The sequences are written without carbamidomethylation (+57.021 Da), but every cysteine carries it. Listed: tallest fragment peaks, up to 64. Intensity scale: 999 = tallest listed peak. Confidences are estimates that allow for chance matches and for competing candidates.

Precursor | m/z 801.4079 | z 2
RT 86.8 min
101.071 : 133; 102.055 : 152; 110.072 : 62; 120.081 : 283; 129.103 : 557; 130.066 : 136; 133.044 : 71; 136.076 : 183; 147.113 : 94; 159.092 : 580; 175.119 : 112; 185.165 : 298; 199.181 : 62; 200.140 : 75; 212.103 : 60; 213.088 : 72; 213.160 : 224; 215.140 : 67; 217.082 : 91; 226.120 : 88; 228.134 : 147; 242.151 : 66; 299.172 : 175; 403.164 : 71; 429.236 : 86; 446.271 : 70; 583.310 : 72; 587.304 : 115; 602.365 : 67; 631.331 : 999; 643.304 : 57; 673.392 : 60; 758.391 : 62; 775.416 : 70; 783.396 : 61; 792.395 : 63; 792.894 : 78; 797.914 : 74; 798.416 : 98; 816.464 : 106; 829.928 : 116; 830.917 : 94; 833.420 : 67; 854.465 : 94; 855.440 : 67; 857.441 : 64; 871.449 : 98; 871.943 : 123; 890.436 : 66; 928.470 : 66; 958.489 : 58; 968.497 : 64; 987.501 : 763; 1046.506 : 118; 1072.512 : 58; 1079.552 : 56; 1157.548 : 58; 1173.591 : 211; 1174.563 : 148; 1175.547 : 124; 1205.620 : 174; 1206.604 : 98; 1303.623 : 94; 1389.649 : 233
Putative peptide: IVSEWPDLDLEASK
Match confidence: 90%
Chemical formula: C72H112N16O25
Theoretical neutral mass: 1600.7985 Da
Explained intensity: 42%
Cleavages seen: 6 of 13
Neutral mass: 1600.801 Da
Fragment annotation: {"y9": 987.501, "immonium W": 159.092, "y1-H2O": 129.103, "a2": 185.165, "y12": 1389.649, "b2": 213.160, "y10": 1173.591, "immonium E": 102.055, "y10^2": 587.304, "y1": 147.113, "b4": 429.236, "precursor-NH3^2": 792.894, "int SEW": 403.164, "y7": 775.416, "y8": 890.436, "precursor-H2O^2": 792.395, "y7-NH3": 758.391, "y11-NH3^2": 643.304}

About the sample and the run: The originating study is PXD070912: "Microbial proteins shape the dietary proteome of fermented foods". Sample details: material: tempeh; extract: SDS lysate, S-Trap tryptic peptides. Protease: trypsin. For these measurements the instrument was Orbitrap Exploris 480 and fragmentation was done by HCD.